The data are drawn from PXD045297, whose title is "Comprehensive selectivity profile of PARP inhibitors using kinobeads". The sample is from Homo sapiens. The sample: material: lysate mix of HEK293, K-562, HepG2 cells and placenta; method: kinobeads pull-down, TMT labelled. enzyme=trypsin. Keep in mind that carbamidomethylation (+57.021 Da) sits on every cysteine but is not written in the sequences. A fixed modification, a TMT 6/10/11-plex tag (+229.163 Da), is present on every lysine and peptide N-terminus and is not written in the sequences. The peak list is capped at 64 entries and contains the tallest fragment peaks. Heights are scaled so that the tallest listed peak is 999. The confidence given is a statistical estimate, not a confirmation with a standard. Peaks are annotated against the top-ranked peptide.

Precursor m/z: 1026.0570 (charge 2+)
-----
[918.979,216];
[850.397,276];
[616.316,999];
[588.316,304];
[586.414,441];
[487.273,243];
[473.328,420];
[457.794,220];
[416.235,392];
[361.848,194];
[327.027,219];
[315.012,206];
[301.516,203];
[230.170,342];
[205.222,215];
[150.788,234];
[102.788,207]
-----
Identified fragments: 230.170: cleaved tag, 416.235: b2, 473.328: y2, 487.273: b3, 586.414: y3, 616.316: b4
Best candidate: GEAEPPGPVDATDLPK
Conf.: high
Theoretical neutral mass: 2050.0988 Da | Matched intensity: 53% | Bonds covered: 5 of 15 | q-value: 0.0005 | Protein: Cyclin-K (CCNK, O75909) | Location: 383-398 | Taxon: Homo sapiens